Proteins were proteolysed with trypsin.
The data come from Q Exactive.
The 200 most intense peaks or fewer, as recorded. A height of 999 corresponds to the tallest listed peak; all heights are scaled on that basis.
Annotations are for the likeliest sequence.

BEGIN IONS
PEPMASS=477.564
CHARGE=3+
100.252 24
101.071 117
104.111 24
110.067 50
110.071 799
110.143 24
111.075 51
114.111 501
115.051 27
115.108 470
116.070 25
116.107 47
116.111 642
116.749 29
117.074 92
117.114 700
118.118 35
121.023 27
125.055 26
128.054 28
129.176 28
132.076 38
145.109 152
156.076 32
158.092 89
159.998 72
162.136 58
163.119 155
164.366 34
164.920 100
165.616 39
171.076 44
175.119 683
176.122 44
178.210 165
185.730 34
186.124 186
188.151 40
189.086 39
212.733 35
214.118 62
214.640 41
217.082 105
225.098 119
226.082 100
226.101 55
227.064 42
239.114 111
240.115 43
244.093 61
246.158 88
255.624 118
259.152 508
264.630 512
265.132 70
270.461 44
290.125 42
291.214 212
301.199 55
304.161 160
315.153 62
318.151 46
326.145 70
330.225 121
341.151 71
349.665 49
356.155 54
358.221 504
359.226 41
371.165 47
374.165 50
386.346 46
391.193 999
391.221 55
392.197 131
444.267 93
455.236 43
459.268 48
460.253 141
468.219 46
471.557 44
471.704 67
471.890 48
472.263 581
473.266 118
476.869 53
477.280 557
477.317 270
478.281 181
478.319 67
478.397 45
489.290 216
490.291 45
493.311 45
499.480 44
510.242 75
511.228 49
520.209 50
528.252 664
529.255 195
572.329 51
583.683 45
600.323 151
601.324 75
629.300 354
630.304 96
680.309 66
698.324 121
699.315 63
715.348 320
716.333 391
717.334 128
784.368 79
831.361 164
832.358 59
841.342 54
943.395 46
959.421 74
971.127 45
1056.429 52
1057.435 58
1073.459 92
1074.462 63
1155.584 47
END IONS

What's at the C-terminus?
The residue is arginine (R).

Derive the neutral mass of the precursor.
Using (m/z − 1.00728) × 3, the mass is 1429.670 Da.

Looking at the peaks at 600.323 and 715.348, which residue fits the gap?
They sit 115.025 apart, and that matches aspartate (D) (residue mass 115.027).

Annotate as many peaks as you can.
ion	m/z
imm(Q)	101.071
imm(H)	110.071
imm(H)+i	111.075
reporter	114.111
reporter	115.108
reporter	116.107
reporter	116.111
reporter	117.114
reporter+i	118.118
whole tag	145.109
y1-NH3	158.092
internal ST-H2O	171.076
y1	175.119
y1+i	176.122
internal VN-CO	186.124
internal ST	189.086
internal VN	214.118
internal SE	217.082
internal HS	225.098
internal TH	239.114
internal TH+i	240.115
internal QD	244.093
y4-H2O(2+)	255.624
b1	259.152
y4(2+)	264.630
y4(2+)+i	265.132
y2	304.161
y5(2+)	315.153
internal STH	326.145
a2	330.225
y6-H2O(2+)	349.665
b2	358.221
b2+i	359.226
y3-NH3	374.165
y3	391.193
y3+i	392.197
a3	444.267
b3-NH3	455.236
prec-H2O(3+)	471.557
y8-NH3(2+)	471.704
prec-NH3(3+)	471.890
b3	472.263
b3+i	473.266
y4-H2O	510.242
y4-NH3	511.228
y4	528.252
y4+i	529.255
a4	572.329
b4	600.323
b4+i	601.324
y5	629.300
y5+i	630.304
b5-NH3	698.324
b5	715.348
y6	716.333
y6+i	717.334
b6-H2O	784.368
y7	831.361
y7+i	832.358
y8	959.421
y9-NH3	1056.429
y9-NH3+i	1057.435
y9	1073.459
y9+i	1074.462

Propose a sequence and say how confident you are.
[+144.1021]-NVNQDSTHSER - 99%

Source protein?
1700080O16Rik protein (Magea14, Q9D9G4), residues 9 to 19.

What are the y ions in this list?
y1, y2, y3, y4, y5, y6, y7, y8 and y9.

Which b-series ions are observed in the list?
b1, b2, b3, b4 and b5.